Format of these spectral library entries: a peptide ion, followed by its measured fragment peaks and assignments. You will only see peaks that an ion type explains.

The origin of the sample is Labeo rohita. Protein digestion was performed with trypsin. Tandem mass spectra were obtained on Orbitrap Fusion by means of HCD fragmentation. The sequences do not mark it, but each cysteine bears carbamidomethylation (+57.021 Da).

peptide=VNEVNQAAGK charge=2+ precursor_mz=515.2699
[129.1007,312] y1-H2O
[147.1110,120] y1
[186.1220,158] a2
[197.0900,241] b2-NH3
[204.1319,233] y2
[214.1164,539] b2
[243.1058,141] internal NQ
[244.0905,201] internal NE
[275.1690,267] y3
[326.1329,144] b3-NH3
[343.1582,430] b3
[346.2048,233] y4
[474.2624,123] y5
[588.3061,999] y6
[687.3723,521] y7
[798.4047,155] y8-H2O
[816.4151,640] y8
[930.4567,447] y9
Match probability: 0.99

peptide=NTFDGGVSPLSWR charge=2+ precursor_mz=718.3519
[120.0794,999] imm F
[175.1180,273] y1
[188.1015,373] a2
[198.0860,150] b2-H2O
[201.1214,101] internal LS
[216.0960,379] b2
[345.1503,135] b3-H2O
[363.1631,93] b3
[448.2219,92] y3
[658.3599,442] y5
[745.3922,699] y6
[844.4532,128] y7
[901.4742,216] y8
[958.4984,766] y9
[1073.5275,763] y10
[1220.5964,500] y11
Match probability: 0.99

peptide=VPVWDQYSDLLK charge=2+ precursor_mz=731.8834
[129.1012,342] y1-H2O
[130.0849,117] y1-NH3
[136.0744,153] imm Y
[147.1115,249] y1
[159.0899,133] imm W
[169.1321,677] a2
[197.1268,781] b2
[201.1213,192] internal DL-CO
[229.1169,146] internal DL
[260.1928,86] y2
[296.1934,141] b3
[373.2763,110] y3
[383.2037,90] internal PVW
[575.3401,113] y5
[682.3431,617] y11++
[738.4044,198] y6
[866.4528,126] y7
[981.4775,518] y8
[1167.5562,999] y9
[1266.6222,444] y10
Match probability: 0.99

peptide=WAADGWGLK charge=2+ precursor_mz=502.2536
[129.1010,183] y1-H2O
[130.0849,74] y1-NH3
[147.1115,219] y1
[159.0903,999] imm W
[230.1270,324] a2
[258.1215,183] b2
[260.1955,99] y2
[301.1268,63] internal GWG
[317.2160,271] y3
[493.7414,56] p-NH3++
[560.3160,314] y5
[675.3419,252] y6
[746.3790,675] y7
[817.4147,675] y8
Match probability: 0.99

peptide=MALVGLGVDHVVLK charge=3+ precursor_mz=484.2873
[104.0518,483] imm M
[129.1010,407] y1-H2O
[130.0850,221] y1-NH3
[147.1114,444] y1
[175.0884,999] a2
[203.0831,818] b2
[260.1941,212] y2
[270.1795,215] internal LVG
[316.1672,318] b3
[352.1587,195] internal VDH
[433.7559,227] y8++
[490.2972,151] y9++
[518.8076,419] y10++
[568.3392,212] y11++
[595.3850,172] y5
[710.4130,275] y6
[866.5010,494] y8
[1036.6073,470] y10
Match probability: 0.99